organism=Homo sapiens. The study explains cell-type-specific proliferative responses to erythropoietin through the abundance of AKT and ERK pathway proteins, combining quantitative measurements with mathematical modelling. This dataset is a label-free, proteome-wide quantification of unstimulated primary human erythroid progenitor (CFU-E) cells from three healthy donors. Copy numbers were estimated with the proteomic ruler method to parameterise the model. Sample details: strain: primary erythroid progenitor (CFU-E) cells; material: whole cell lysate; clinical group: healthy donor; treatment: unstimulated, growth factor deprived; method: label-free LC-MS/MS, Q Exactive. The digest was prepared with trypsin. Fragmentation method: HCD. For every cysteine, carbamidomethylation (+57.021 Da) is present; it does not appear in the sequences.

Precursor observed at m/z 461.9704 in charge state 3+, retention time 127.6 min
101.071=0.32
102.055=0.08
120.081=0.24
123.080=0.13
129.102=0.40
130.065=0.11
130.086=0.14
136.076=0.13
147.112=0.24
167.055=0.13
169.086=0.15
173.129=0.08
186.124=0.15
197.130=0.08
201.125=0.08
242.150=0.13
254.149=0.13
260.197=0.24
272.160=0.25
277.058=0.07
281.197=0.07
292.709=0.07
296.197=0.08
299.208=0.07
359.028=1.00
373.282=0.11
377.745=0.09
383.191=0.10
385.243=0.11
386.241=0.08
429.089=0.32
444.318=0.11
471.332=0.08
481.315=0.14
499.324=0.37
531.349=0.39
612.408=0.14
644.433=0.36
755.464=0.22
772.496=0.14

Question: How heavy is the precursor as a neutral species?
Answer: 1382.889 Da; that is (m/z − 1.00728) times 3.

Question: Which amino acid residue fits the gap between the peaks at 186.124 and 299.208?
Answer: Observed 113.084, residue mass 113.084, matched to leucine or isoleucine (L/I).

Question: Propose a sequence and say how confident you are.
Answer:
1. GKITVLQLSALLK: almost certain

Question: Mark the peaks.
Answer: {"101.071": "Q immonium", "129.102": "y1-H2O", "130.086": "y1-NH3", "147.112": "y1", "173.129": "internal-TV-CO", "186.124": "b2", "201.125": "internal-TV", "242.150": "internal-LQ", "254.149": "internal-LSA-H2O", "260.197": "y2", "272.160": "internal-LSA", "281.197": "b3-H2O", "299.208": "b3", "373.282": "y3", "377.745": "y7-H2O++", "385.243": "internal-LSAL", "444.318": "y4", "471.332": "a5", "481.315": "b5-H2O", "499.324": "b5", "531.349": "y5", "612.408": "b6", "644.433": "y6", "755.464": "y7-NH3", "772.496": "y7"}

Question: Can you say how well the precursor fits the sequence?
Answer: Compared with the calculated m/z (461.9693), the error amounts to +2.4 ppm.